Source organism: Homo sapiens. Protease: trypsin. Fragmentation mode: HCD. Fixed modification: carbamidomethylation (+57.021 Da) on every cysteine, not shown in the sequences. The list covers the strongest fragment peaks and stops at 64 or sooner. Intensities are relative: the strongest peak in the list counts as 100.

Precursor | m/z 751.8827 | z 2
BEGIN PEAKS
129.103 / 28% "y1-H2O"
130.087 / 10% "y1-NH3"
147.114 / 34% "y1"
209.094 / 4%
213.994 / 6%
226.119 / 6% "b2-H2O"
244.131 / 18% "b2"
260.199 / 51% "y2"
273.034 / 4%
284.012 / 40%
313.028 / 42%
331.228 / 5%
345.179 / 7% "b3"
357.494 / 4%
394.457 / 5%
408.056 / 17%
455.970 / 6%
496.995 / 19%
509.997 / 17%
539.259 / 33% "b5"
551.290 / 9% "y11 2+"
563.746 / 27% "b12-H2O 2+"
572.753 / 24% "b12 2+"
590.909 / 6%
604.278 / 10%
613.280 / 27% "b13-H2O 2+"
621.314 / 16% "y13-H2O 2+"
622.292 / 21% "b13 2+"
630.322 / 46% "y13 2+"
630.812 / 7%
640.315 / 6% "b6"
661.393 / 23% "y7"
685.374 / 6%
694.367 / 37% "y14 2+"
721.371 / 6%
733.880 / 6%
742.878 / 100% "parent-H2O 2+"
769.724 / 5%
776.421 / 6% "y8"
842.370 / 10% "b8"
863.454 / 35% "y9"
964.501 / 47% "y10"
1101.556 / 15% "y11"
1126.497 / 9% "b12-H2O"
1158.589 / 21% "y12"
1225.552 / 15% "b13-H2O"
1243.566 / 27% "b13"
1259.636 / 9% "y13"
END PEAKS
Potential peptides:
- DKTGHTSDSGASVIK | 99%
Molecular formula: C61H103N19O25
Theoretical neutral mass: 1501.7372 Da
Explained intensity: 77%
Cleavages seen: 11 of 14